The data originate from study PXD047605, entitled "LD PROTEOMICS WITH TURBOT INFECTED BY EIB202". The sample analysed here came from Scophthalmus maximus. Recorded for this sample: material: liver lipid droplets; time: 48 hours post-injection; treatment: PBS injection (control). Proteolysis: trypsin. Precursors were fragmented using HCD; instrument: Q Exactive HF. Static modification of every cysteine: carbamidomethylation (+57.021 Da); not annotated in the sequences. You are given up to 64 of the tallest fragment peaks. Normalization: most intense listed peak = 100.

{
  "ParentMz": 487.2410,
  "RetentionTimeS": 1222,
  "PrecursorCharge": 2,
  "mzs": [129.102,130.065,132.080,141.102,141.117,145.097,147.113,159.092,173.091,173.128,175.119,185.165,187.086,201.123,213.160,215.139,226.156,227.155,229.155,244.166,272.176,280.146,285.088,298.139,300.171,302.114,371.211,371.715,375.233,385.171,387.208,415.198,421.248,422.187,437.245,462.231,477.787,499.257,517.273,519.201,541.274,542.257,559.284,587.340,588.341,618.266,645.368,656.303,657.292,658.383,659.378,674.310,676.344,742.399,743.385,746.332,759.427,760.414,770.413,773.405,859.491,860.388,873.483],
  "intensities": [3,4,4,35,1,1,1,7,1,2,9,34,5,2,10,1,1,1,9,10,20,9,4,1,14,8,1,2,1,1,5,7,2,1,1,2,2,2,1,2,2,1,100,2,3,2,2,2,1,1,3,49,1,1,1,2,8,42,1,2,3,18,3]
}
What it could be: {"IWDPATDR": "99%"}
Mass error: +1.0 ppm | Bond coverage: 5 of 7 | Residues the ladder does not order: A5-D7
Marked peaks:
145.097	int AT-CO
159.092	W immonium
173.091	int AT
175.119	y1
272.176	a2
280.146	y5 2+
300.171	b2
302.114	int WD
385.171	int DPAT
415.198	b3
422.187	y7-NH3 2+
462.231	y4
541.274	y5-H2O
542.257	y5-NH3
559.284	y5
656.303	y6-H2O
674.310	y6
860.388	y7